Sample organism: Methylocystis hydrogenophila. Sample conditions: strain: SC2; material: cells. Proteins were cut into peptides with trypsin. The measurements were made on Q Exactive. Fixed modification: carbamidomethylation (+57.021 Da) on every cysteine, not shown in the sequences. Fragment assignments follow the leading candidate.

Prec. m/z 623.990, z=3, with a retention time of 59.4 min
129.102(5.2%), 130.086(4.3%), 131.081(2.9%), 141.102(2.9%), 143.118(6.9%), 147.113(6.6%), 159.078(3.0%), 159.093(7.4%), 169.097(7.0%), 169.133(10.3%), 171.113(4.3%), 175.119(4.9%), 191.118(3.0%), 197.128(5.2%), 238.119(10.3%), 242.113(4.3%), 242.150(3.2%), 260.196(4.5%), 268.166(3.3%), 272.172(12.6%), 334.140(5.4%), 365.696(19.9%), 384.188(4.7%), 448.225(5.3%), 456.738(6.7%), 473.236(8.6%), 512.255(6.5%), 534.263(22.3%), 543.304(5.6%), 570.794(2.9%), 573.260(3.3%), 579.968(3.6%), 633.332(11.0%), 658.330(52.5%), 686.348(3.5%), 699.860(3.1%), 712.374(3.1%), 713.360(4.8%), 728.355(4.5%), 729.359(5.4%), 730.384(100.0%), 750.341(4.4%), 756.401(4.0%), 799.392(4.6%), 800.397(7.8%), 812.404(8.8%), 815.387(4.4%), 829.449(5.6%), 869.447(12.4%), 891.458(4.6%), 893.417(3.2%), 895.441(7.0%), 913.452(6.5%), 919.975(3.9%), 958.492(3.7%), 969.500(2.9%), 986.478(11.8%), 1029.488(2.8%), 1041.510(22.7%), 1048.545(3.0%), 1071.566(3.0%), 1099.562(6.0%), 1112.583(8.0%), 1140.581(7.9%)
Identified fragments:
y7: 730.384
b5: 658.330
b9: 1041.510
y5: 534.263
y7++: 365.696
y6: 633.332
internal VP-CO: 169.133
b7: 812.404
a10: 1112.583
b10: 1140.581
imm(W): 159.093
b8-H2O: 895.441
b9-H2O++: 512.255
b8: 913.452
b4: 543.304
y8: 829.449
b8-H2O++: 448.225
internal VP: 197.128
y1: 175.119
y7-NH3: 713.360
internal PGTQ: 384.188
y7-H2O: 712.374
internal GT: 159.078
b10++: 570.794
internal GT-CO: 131.081
Top candidate: RSWLDPGTQVPVGSTNR
Match confidence: 99%
Alternative assignments: -
Modified residues: none
Molecular formula: C80H128N26O26
Calculated monoisotopic mass: 1868.9493 Da
Share of listed intensity explained: 62%
Observed mass: 1868.948 Da
Residues whose order the peaks leave open: R1-L4, P6-G7, G13-N16